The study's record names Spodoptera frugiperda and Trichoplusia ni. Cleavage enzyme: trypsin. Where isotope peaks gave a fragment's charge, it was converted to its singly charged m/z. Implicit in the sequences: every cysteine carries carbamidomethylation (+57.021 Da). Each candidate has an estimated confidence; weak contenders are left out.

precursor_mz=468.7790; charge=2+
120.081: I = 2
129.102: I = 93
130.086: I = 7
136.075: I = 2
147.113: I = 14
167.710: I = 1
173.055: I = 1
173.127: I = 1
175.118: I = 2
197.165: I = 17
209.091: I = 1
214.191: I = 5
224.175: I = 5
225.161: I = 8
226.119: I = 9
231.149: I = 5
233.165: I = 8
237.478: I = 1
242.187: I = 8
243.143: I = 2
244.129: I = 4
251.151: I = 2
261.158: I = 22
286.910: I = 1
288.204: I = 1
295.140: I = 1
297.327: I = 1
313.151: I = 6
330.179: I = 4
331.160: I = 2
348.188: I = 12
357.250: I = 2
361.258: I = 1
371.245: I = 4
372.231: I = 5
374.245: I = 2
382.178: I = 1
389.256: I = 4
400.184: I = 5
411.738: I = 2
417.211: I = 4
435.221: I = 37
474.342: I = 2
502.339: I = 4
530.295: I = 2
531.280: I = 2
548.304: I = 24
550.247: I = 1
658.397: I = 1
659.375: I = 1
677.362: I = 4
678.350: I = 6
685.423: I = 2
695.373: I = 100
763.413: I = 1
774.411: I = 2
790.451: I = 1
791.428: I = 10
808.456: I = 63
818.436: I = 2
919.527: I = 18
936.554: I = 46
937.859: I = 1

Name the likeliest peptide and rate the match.
* KLFLSSNK | 99%

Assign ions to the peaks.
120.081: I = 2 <F immonium>
129.102: I = 93 <y1-H2O>
130.086: I = 7 <y1-NH3>
136.075: I = 2 <unassigned>
147.113: I = 14 <y1>
167.710: I = 1 <unassigned>
173.055: I = 1 <unassigned>
173.127: I = 1 <unassigned>
175.118: I = 2 <unassigned>
197.165: I = 17 <unassigned>
209.091: I = 1 <unassigned>
214.191: I = 5 <a2>
224.175: I = 5 <b2-H2O>
225.161: I = 8 <b2-NH3>
226.119: I = 9 <unassigned>
231.149: I = 5 <unassigned>
233.165: I = 8 <unassigned>
237.478: I = 1 <unassigned>
242.187: I = 8 <b2>
243.143: I = 2 <y2-H2O>
244.129: I = 4 <y2-NH3>
251.151: I = 2 <unassigned>
261.158: I = 22 <y2>
286.910: I = 1 <unassigned>
288.204: I = 1 <unassigned>
295.140: I = 1 <unassigned>
297.327: I = 1 <unassigned>
313.151: I = 6 <unassigned>
330.179: I = 4 <y3-H2O>
331.160: I = 2 <y3-NH3>
348.188: I = 12 <y3>
357.250: I = 2 <unassigned>
361.258: I = 1 <a3>
371.245: I = 4 <b3-H2O>
372.231: I = 5 <b3-NH3>
374.245: I = 2 <internal-LFL>
382.178: I = 1 <unassigned>
389.256: I = 4 <b3>
400.184: I = 5 <unassigned>
411.738: I = 2 <unassigned>
417.211: I = 4 <y4-H2O>
435.221: I = 37 <y4>
474.342: I = 2 <a4>
502.339: I = 4 <b4>
530.295: I = 2 <y5-H2O>
531.280: I = 2 <y5-NH3>
548.304: I = 24 <y5>
550.247: I = 1 <unassigned>
658.397: I = 1 <b6-H2O>
659.375: I = 1 <b6-NH3>
677.362: I = 4 <y6-H2O>
678.350: I = 6 <y6-NH3>
685.423: I = 2 <unassigned>
695.373: I = 100 <y6>
763.413: I = 1 <unassigned>
774.411: I = 2 <unassigned>
790.451: I = 1 <b7>
791.428: I = 10 <y7-NH3>
808.456: I = 63 <y7>
818.436: I = 2 <unassigned>
919.527: I = 18 <unassigned>
936.554: I = 46 <prec>
937.859: I = 1 <unassigned>